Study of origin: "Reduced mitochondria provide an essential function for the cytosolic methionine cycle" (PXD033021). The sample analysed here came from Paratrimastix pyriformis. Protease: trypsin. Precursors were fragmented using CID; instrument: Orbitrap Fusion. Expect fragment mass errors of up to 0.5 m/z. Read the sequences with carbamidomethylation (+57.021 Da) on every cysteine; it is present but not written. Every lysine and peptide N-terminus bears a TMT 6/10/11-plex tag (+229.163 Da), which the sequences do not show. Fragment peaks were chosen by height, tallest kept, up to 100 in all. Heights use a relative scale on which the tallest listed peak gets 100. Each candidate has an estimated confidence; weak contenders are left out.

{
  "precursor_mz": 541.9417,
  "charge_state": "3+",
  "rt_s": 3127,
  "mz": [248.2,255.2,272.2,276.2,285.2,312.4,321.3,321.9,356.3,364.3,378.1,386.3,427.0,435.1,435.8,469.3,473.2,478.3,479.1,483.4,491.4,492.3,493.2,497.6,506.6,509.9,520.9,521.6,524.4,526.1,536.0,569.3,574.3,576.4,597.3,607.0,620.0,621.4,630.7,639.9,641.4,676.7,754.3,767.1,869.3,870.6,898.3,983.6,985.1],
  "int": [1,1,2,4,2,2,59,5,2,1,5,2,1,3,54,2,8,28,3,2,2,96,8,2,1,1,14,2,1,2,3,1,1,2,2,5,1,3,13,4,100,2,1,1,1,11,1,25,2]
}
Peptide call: HMAADDIPASNPR (0.99)
Modifications: only the fixed ones; Calculated monoisotopic mass: 1622.8038 Da; Cleavages seen: 4 of 12; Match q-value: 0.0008; Taxon: Paratrimastix pyriformis; Cleavage: one end was not made by the enzyme
Assignments: 272.2 is y2+ | 321.3 is y6++ | 473.2 is y4+ | 492.3 is b7++ | 576.4 is b9++ | 641.4 is y6+ | 870.6 is b6+ | 983.6 is b7+